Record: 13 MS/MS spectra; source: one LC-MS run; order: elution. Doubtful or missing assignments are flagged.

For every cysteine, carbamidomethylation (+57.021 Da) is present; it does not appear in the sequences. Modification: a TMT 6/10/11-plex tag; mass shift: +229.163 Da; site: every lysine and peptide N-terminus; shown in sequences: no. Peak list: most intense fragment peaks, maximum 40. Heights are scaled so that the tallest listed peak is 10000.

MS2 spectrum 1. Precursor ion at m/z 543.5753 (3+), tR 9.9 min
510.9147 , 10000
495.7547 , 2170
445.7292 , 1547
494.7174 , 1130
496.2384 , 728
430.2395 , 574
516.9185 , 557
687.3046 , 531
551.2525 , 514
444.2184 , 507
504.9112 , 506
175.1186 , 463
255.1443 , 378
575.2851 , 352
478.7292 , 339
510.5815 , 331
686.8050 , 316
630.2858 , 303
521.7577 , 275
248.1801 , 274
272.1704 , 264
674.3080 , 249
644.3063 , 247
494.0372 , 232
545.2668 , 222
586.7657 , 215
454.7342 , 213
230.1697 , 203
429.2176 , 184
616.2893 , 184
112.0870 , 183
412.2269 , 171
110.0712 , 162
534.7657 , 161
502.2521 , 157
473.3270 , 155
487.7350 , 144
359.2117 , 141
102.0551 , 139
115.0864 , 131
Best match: ETDS[+79.9663]GREDGTPR, probability 0.95
Elemental formula: C58[13C]4H103N19[15N]O29P
Calculated monoisotopic mass: 1627.7042 Da
Explained intensity: 61%
Backbone bonds with an ion: 8 of 11
Source protein: YEATS domain-containing protein 2 (yeats2, F1QAV3)
Fragment assignments: 175.1186 y1; 272.1704 y2; 430.2395 y4; 545.2668 y5; 674.3080 y6; 444.2184 y8 2+; 359.2117 b1; 575.2851 b3; 255.1443 y2-NH3; 412.2269 y4-H2O; 478.7292 y9-H3PO4 2+; 586.7657 y11-H3PO4 2+; 644.3063 b4-H3PO4; 429.2176 b6-H3PO4 2+; 551.2525 b8-H3PO4 2+; 630.2858 b10-H3PO4 2+; 510.9147 prec-H3PO4 3+; 102.0551 imm(E); 112.0870 imm(R-NH3); 230.1697 cleaved tag

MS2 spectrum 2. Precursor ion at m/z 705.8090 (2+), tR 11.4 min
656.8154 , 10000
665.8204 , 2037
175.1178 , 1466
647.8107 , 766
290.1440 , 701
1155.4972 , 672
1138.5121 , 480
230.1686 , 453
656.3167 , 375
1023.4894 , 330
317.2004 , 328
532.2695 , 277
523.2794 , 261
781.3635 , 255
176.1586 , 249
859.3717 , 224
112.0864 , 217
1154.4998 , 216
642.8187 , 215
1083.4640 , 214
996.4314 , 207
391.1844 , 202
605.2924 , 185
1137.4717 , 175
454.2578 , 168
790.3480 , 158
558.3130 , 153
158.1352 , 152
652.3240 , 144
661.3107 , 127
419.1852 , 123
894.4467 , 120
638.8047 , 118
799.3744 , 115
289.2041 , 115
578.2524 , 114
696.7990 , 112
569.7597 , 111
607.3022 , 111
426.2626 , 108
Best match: SHS[+79.9663]EEIEDR, probability 0.99
Elemental formula: C51[13C]4H89N15[15N]O25P
Calculated monoisotopic mass: 1409.6027 Da
Explained intensity: 74%
Backbone bonds with an ion: 8 of 8
Source protein: non-specific serine/threonine protein kinase (mast3b, A0A8M3AXH0)
Fragment assignments: 175.1178 y1; 290.1440 y2; 419.1852 y3; 532.2695 y4; 661.3107 y5; 790.3480 y6; 317.2004 b1; 454.2578 b2; 859.3717 y7-H3PO4; 996.4314 y8-H3PO4; 523.2794 b3-H3PO4; 652.3240 b4-H3PO4; 781.3635 b5-H3PO4; 391.1844 b5-H3PO4 2+; 894.4467 b6-H3PO4; 1023.4894 b7-H3PO4; 1138.5121 b8-H3PO4; 569.7597 b8-H3PO4 2+; 289.2041 a1; 426.2626 a2; 656.8154 prec-H3PO4 2+; 696.7990 prec-H2O 2+; 112.0864 imm(R-NH3); 230.1686 cleaved tag

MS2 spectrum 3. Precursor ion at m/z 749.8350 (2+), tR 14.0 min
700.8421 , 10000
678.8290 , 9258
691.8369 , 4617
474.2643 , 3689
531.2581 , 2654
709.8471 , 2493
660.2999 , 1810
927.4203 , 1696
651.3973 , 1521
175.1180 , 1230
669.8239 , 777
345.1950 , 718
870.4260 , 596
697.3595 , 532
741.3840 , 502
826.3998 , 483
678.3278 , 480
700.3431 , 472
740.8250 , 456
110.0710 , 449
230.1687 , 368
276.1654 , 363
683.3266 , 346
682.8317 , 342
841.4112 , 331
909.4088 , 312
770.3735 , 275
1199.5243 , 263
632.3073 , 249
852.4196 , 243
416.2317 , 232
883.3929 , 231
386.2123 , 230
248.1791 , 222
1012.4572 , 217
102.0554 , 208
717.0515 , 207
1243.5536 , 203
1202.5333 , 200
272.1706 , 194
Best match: DADEPTS[+79.9663]PTTR, probability 0.95 or DADEPT[+79.9663]SPTTR, probability 0.05
These differ only in where the modification sits.
Elemental formula: C55[13C]4H97N15[15N]O27P
Calculated monoisotopic mass: 1497.6551 Da
Explained intensity: 50%
Backbone bonds with an ion: 7 of 10
Source protein: Zinc finger CCCH domain-containing protein 13 isoform X1 (zc3h13, A0AC58J6R4)
Fragment assignments under the best match: 175.1180 y1; 276.1654 y2; 474.2643 y4; 345.1950 b1; 416.2317 b2; 531.2581 b3; 660.2999 b4; 741.3840 y7-H3PO4; 870.4260 y8-H3PO4; 927.4203 b7-H3PO4; 632.3073 a4; 700.8421 prec-H3PO4 2+; 740.8250 prec-H2O 2+; 102.0554 imm(E); 230.1687 cleaved tag

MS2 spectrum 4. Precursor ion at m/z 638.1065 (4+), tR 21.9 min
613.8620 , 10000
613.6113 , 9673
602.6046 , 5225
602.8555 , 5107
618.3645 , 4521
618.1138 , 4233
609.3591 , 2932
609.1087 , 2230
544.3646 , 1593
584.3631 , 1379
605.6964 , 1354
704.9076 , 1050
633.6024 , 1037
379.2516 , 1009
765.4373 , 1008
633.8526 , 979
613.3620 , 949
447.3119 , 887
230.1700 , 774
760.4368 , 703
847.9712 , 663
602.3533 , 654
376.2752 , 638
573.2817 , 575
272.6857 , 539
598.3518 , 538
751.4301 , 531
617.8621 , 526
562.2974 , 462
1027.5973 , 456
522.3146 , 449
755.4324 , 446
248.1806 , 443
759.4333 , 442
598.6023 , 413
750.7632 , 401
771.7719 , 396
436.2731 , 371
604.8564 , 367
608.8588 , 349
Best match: KTS[+79.9663]NATPQRPAVSEPAK, probability 0.80 or KT[+79.9663]SNATPQRPAVSEPAK, probability 0.15
These differ only in where the modification sits.
Source protein: Extended synaptotagmin-2-A isoform X1 (esyt2a, A0A8M2BIQ8)
Fragment assignments under the best match: 376.2752 y1; 447.3119 y2; 544.3646 y3; 272.6857 y3 2+; 760.4368 y5; 1027.5973 y8; 704.9076 y11 2+; 755.4324 y12 2+; 847.9712 y14 2+; 379.2516 b3-H3PO4 2+; 436.2731 b4-H3PO4 2+; 522.3146 b6-H3PO4 2+; 562.2974 b6-H2O 2+; 613.6113 prec-H3PO4 4+; 633.6024 prec-H2O 4+; 633.8526 prec-NH3 4+; 230.1700 cleaved tag; 613.8620 prec-H3PO4 4+ M+1

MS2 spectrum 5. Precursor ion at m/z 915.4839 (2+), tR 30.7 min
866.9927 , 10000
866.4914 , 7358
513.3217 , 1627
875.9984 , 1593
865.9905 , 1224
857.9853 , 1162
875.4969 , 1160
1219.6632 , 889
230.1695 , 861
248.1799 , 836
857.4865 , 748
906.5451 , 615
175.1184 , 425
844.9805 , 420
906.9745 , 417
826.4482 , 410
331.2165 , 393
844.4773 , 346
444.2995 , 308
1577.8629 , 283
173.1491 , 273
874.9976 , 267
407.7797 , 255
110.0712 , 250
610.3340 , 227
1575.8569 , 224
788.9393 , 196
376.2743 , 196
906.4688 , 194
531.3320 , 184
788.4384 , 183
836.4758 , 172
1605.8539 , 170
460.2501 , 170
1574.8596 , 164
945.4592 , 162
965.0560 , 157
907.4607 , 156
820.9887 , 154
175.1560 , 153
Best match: TLS[+79.9663]PTDKLTCR, probability 0.99
Elemental formula: C69[13C]8H135N18[15N]2O26PS
Calculated monoisotopic mass: 1828.9524 Da
Explained intensity: 66%
Backbone bonds with an ion: 4 of 10
Source protein: Zinc finger FYVE domain-containing protein 16 isoform X1 (zfyve16, A0AC58GL23)
Fragment assignments: 175.1184 y1; 1219.6632 y8; 610.3340 y8 2+; 331.2165 b1; 444.2995 b2; 513.3217 b3-H3PO4; 826.4482 b6-H3PO4; 866.4914 prec-H3PO4 2+; 906.4688 prec-H2O 2+; 906.9745 prec-NH3 2+; 230.1695 cleaved tag; 866.9927 prec-H3PO4 2+ M+1

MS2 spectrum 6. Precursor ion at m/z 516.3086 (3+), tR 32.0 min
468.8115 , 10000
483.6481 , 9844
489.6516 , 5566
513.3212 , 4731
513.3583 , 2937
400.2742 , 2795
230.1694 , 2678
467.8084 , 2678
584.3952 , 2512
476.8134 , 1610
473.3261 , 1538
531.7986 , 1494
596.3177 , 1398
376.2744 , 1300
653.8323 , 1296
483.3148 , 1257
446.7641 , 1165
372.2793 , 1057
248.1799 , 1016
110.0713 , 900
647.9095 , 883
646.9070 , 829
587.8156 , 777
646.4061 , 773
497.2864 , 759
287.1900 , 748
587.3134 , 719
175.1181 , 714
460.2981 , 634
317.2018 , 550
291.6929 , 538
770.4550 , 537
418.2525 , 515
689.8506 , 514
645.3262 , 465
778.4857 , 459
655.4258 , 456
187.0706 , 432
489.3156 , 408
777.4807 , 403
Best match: SIT[+79.9663]PPLRPK, probability 0.95
Elemental formula: C62[13C]8H122N15[15N]2O19P
Calculated monoisotopic mass: 1545.9050 Da
Explained intensity: 45%
Backbone bonds with an ion: 4 of 8
Source protein: AT hook-containing transcription factor 1 (ahctf1, A0A8N7T6T7)
Fragment assignments: 376.2744 y1; 473.3261 y2; 468.8115 y6 2+; 317.2018 b1; 460.2981 y6-NH3 2+; 513.3212 b3-H3PO4; 483.6481 prec-H3PO4 3+; 230.1694 cleaved tag

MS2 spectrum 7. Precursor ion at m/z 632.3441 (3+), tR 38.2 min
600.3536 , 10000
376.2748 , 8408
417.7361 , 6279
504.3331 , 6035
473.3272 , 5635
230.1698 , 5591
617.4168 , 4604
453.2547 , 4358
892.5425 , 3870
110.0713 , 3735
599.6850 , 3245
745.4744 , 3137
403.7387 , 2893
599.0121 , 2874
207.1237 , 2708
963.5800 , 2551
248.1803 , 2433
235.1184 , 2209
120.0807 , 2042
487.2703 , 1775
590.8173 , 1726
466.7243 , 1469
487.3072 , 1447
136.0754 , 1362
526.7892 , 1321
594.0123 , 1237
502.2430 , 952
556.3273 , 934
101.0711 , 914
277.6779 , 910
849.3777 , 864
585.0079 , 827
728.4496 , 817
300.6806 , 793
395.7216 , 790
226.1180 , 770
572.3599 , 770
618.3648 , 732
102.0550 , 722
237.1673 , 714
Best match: S[+79.9663]TSIPHAFQIQK, probability 0.50 or STS[+79.9663]IPHAFQIQK, probability 0.30 or ST[+79.9663]SIPHAFQIQK, probability 0.15
These differ only in where the modification sits.
Source protein: Protein Shroom1 (shroom1, A0A0R4ITP7)
Fragment assignments under the best match: 376.2748 y1; 504.3331 y2; 617.4168 y3; 745.4744 y4; 892.5425 y5; 963.5800 y6; 466.7243 b6 2+; 502.2430 b7 2+; 487.3072 y2-NH3; 728.4496 y4-NH3; 487.2703 b3-H3PO4; 600.3536 b4-H3PO4; 417.7361 b6-H3PO4 2+; 453.2547 b7-H3PO4 2+; 526.7892 b8-H3PO4 2+; 590.8173 b9-H3PO4 2+; 599.6850 prec-H3PO4 3+; 207.1237 internal-PH-CO; 235.1184 internal-PH; 101.0711 imm(Q); 110.0713 imm(H); 120.0807 imm(F); 230.1698 cleaved tag

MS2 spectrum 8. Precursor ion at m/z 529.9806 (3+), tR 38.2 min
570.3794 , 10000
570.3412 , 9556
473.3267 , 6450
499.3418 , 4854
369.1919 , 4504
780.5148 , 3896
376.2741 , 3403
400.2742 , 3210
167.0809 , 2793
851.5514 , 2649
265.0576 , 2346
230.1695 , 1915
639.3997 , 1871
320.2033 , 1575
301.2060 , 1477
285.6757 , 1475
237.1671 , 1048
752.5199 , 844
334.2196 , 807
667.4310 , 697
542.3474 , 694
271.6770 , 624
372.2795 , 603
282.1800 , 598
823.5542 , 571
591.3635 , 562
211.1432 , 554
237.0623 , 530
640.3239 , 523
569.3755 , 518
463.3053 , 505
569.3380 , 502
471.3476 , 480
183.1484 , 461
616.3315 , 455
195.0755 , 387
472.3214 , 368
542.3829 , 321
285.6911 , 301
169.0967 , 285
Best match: AVQIIPS[+79.9663]PPK, probability 0.95
Elemental formula: C65[13C]8H125N14[15N]2O20P
Calculated monoisotopic mass: 1586.9203 Da
Explained intensity: 58%
Backbone bonds with an ion: 6 of 9
Source protein: Zinc finger protein 438 (znf438, F1R394)
Fragment assignments: 376.2741 y1; 473.3267 y2; 237.1671 y2 2+; 570.3794 y3; 285.6911 y3 2+; 369.1919 y4 2+; 301.2060 b1; 400.2742 b2; 851.5514 b6; 639.3997 y4-H3PO4; 320.2033 y4-H3PO4 2+; 372.2795 a2; 823.5542 a6; 183.1484 internal-IP-CO; 211.1432 internal-IP; 237.0623 internal-PS[+79.9663]-CO; 265.0576 internal-PS[+79.9663]; 230.1695 cleaved tag

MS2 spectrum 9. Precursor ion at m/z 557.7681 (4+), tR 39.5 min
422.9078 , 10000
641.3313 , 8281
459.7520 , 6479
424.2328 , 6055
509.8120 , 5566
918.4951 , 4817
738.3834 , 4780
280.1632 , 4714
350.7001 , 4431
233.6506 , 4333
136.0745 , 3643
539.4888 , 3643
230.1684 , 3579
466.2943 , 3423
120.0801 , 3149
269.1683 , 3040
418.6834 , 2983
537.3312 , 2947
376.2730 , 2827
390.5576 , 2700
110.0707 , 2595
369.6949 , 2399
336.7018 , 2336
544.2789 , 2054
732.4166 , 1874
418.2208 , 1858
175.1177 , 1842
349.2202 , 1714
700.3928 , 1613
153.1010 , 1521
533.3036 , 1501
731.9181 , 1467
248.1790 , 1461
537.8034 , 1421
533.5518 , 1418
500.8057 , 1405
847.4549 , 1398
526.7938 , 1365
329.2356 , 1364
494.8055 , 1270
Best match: VHAYFAPVT[+79.9663]PPPSVGGS[+79.9663]R, probability 0.50 or VHAYFAPVT[+79.9663]PPPS[+79.9663]VGGSR, probability 0.45
These differ only in where the modification sits.
Source protein: F-box/LRR-repeat protein 20 (fbxl20, B8K0E7)
Fragment assignments under the best match: 175.1177 y1; 418.6834 y8 2+; 329.2356 b1; 466.2943 b2; 233.6506 b2 2+; 537.3312 b3; 269.1683 b3 2+; 700.3928 b4; 350.7001 b4 2+; 847.4549 b5; 424.2328 b5 2+; 918.4951 b6; 459.7520 b6 2+; 544.2789 y6-H3PO4; 641.3313 y7-H3PO4; 738.3834 y8-H3PO4; 369.6949 y8-H3PO4 2+; 418.2208 y9-H3PO4 2+; 110.0707 imm(H); 120.0801 imm(F); 136.0745 imm(Y); 230.1684 cleaved tag

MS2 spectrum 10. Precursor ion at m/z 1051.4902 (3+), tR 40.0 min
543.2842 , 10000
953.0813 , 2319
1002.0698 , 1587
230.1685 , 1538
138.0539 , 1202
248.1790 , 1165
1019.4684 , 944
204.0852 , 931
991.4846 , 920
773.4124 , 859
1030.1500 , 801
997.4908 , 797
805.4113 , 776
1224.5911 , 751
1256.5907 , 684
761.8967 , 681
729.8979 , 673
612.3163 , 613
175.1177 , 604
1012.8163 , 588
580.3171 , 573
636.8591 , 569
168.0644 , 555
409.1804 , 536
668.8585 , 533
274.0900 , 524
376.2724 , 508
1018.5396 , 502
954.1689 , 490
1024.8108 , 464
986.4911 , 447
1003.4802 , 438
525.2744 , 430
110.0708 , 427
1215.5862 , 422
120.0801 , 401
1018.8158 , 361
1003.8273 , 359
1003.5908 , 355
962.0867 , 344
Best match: SSGM[+15.9949]KEELWSPSSICGMST[+79.9663]PPSSR, probability 0.50 or SSGM[+15.9949]KEELWSPSSICGMS[+79.9663]TPPSSR, probability 0.15 or SSGM[+15.9949]KEELWSPSS[+79.9663]ICGMSTPPSSR, probability 0.10 or SSGM[+15.9949]KEELWSPS[+79.9663]SICGMSTPPSSR, probability 0.10 or another sequence or form, probability 0.15
These differ only in where the modification sits.
Source protein: TSC complex subunit 1a (tsc1a, A0ACD6B7X0)
Fragment assignments under the best match: 175.1177 y1; 543.2842 y5; 612.3163 b7 2+; 668.8585 b8 2+; 761.8967 b9 2+; 805.4113 b10 2+; 525.2744 y5-H2O; 1256.5907 b19-H3PO4 2+; 1018.8158 prec-H3PO4 3+; 1030.1500 prec-CH4SO 3+; 230.1685 cleaved tag

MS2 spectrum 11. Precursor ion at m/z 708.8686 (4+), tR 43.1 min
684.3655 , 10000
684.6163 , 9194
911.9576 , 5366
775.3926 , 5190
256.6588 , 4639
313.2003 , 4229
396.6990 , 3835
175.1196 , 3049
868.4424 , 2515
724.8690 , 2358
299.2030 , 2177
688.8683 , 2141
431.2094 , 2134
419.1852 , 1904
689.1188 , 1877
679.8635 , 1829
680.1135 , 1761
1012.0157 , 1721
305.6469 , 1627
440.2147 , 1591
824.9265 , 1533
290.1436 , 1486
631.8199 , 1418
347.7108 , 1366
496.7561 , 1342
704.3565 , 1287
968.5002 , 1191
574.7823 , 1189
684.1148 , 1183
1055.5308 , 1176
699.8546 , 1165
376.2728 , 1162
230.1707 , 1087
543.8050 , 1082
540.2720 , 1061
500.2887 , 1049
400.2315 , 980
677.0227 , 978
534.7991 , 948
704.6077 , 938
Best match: RGS[+79.9663]ISSISSVTSVLEEKDEDR, probability 0.99
Elemental formula: C109[13C]8H201N30[15N]2O46P
Calculated monoisotopic mass: 2831.4319 Da
Explained intensity: 79%
Backbone bonds with an ion: 13 of 20
Source protein: Rabenosyn-5 (rbsn, A0AC58GCF7)
Fragment assignments: 175.1196 y1; 290.1436 y2; 419.1852 y3; 631.8199 y8 2+; 724.8690 y10 2+; 775.3926 y11 2+; 824.9265 y12 2+; 868.4424 y13 2+; 911.9576 y14 2+; 968.5002 y15 2+; 1012.0157 y16 2+; 1055.5308 y17 2+; 305.6469 b3 2+; 256.6588 b3-H3PO4 2+; 313.2003 b4-H3PO4 2+; 396.6990 b5-H2O 2+; 400.2315 b6-H3PO4 2+; 440.2147 b6-H2O 2+; 496.7561 b7-H2O 2+; 500.2887 b8-H3PO4 2+; 540.2720 b8-H2O 2+; 543.8050 b9-H3PO4 2+; 684.3655 prec-H3PO4 4+; 704.3565 prec-H2O 4+; 704.6077 prec-NH3 4+; 230.1707 cleaved tag; 684.6163 prec-H3PO4 4+ M+1

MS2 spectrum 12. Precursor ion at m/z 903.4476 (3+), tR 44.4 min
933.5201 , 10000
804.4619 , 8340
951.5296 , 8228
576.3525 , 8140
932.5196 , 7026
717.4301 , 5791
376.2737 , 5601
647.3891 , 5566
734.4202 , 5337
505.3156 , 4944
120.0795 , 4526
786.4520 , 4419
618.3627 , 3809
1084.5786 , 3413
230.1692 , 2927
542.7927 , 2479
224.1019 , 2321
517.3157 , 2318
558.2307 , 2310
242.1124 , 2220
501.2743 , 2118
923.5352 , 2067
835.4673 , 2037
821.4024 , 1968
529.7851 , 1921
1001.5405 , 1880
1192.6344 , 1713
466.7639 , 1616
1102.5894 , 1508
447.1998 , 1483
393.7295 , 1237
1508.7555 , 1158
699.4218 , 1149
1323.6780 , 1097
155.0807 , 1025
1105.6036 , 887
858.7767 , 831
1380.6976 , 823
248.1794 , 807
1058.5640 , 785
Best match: SSLTVSFPGSMGQTS[+79.9663]PTSAAEK, probability 0.98
Elemental formula: C107[13C]8H189N26[15N]2O42PS
Calculated monoisotopic mass: 2707.3182 Da
Explained intensity: 88%
Backbone bonds with an ion: 17 of 21
Source protein: Carbohydrate-responsive element-binding protein-like (mlxipl, A0A0R5P9V6)
Fragment assignments: 376.2737 y1; 505.3156 y2; 576.3525 y3; 647.3891 y4; 734.4202 y5; 835.4673 y6; 932.5196 y7; 466.7639 y7 2+; 517.3157 b3; 618.3627 b4; 717.4301 b5; 804.4619 b6; 951.5296 b7; 1105.6036 b9; 1192.6344 b10; 1323.6780 b11; 1380.6976 b12; 1508.7555 b13; 1001.5405 y8-H3PO4; 501.2743 y8-H3PO4 2+; 1102.5894 y9-H3PO4; 699.4218 b5-H2O; 786.4520 b6-H2O; 933.5201 b7-H2O; 923.5352 a7; 155.0807 internal-PG; 224.1019 internal-PGS-H2O; 242.1124 internal-PGS; 558.2307 internal-PGSMGQ; 120.0795 imm(F); 230.1692 cleaved tag

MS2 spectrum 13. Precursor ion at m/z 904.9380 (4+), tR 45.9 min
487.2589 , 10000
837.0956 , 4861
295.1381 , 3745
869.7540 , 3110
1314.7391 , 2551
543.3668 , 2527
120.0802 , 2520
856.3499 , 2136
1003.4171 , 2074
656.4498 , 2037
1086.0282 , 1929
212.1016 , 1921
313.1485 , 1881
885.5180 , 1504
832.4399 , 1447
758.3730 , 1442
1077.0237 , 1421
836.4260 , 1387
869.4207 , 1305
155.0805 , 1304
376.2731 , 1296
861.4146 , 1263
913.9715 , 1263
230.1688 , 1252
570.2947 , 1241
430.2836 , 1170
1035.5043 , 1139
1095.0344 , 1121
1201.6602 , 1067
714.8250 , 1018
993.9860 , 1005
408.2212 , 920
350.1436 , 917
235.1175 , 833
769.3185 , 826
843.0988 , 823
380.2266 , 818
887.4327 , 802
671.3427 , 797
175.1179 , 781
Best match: TVLINDSTQLPHDYCTTPGGTLFSTT[+79.9663]PGGTR, probability 0.95
Elemental formula: C150[13C]4H244N40[15N]O55PS
Calculated monoisotopic mass: 3615.7119 Da
Explained intensity: 70%
Backbone bonds with an ion: 15 of 30
Source protein: Eukaryotic translation initiation factor 4E-binding protein 2 (eif4ebp2, Q6NYL2)
Fragment assignments: 175.1179 y1; 487.2589 y5; 769.3185 y7; 856.3499 y8; 1003.4171 y9; 714.8250 y14 2+; 430.2836 b2; 543.3668 b3; 656.4498 b4; 885.5180 b6; 1201.6602 b9; 1314.7391 b10; 832.4399 b13 2+; 913.9715 b14 2+; 993.9860 b15 2+; 1095.0344 b17 2+; 570.2947 y6-H3PO4; 671.3427 y7-H3PO4; 758.3730 y8-H3PO4; 1035.5043 b16-H2O 2+; 1086.0282 b17-H2O 2+; 155.0805 internal-PG; 212.1016 internal-PGG; 235.1175 internal-PH; 313.1485 internal-TPGG; 350.1436 internal-PHD; 120.0802 imm(F); 230.1688 cleaved tag

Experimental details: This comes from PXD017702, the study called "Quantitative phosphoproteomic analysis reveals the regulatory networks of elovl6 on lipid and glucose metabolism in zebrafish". Sample species: Danio rerio. Recorded for this sample: material: liver; extract: IMAC phosphopeptide enrichment; tmt mix: wild type and elovl6 knockout livers. The proteins were cleaved with trypsin. Fragmentation: HCD; instrument: Q Exactive Plus.